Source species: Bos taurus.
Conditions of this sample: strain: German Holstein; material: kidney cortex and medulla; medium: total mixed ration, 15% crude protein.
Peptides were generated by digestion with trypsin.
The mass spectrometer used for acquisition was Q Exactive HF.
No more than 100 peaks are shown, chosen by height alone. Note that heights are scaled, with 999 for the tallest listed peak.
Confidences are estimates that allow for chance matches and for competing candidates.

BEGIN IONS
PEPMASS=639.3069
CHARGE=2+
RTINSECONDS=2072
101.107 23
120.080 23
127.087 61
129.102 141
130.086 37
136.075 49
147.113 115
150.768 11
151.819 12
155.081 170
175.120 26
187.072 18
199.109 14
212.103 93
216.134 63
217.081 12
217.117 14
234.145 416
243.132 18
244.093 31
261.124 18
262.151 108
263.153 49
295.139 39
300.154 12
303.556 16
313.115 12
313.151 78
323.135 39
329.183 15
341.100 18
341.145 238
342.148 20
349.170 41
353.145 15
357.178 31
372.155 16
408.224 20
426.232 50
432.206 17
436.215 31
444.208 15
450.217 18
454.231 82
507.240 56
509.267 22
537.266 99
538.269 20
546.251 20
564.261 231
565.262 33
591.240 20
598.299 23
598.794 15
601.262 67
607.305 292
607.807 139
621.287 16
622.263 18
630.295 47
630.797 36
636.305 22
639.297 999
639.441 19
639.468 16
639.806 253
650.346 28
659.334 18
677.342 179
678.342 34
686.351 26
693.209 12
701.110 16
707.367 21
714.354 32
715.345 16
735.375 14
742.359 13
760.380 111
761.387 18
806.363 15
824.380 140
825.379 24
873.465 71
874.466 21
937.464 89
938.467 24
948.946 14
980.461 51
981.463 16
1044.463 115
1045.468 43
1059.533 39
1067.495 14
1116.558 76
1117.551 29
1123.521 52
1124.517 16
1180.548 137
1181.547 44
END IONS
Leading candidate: PGGELM(ox)LGGTDSK
Reliability: firm, 99%
PTMs: oxidation on M6 | Monoisotopic mass: 1276.5969 Da | Matched intensity: 68% | Backbone bonds with an ion: 12 of 12 | Observed mass: 1276.599 Da | Order taken from the database: none
Fragment matches:
y1 147.11
y2 234.15
y3 349.17
y4 450.22
y5 507.24
y6 564.26
y7 677.34
y8 824.38
y9 937.46
y11 1123.52
y12 1180.55
b2 155.08
b3 212.10
b4 341.15
b5 454.23
b6 601.26
b7 714.35
b11 1044.46
y1-H2O 129.10
y1-NH3 130.09
y2-H2O 216.13
y2-NH3 217.12
y4-H2O 432.21
y6-H2O 546.25
y7-H2O 659.33
y8-CH4SO 760.38
y8-H2O 806.36
y9-CH4SO 873.47
y11-CH4SO 1059.53
b4-H2O 323.14
b5-H2O 436.22
b6-CH4SO 537.27
b7-CH4SO 650.35
b8-CH4SO 707.37
b11-CH4SO 980.46
b12-CH4SO 1067.50
a2 127.09
a4 313.15
a5 426.23
a7 686.35
precursor-CH4SO²⁺ 607.31
precursor-H2O²⁺ 630.30
GE internal 187.07
TD internal 217.08
EL internal 243.13
GGE internal 244.09
LM(ox) internal 261.12
GEL internal 300.15
LGGT internal 329.18
GGEL internal 357.18
immonium K 101.11
b4 iso1 342.15
b6-CH4SO iso1 538.27
y6 iso1 565.26
precursor-CH4SO²⁺ iso1 607.81
precursor-H2O²⁺ iso1 630.80
y7 iso1 678.34
y8-CH4SO iso1 761.39
y8 iso1 825.38
y9-CH4SO iso1 874.47
y9 iso1 938.47
b11-CH4SO iso1 981.46
b11 iso1 1045.47
y11 iso1 1124.52
y12 iso1 1181.55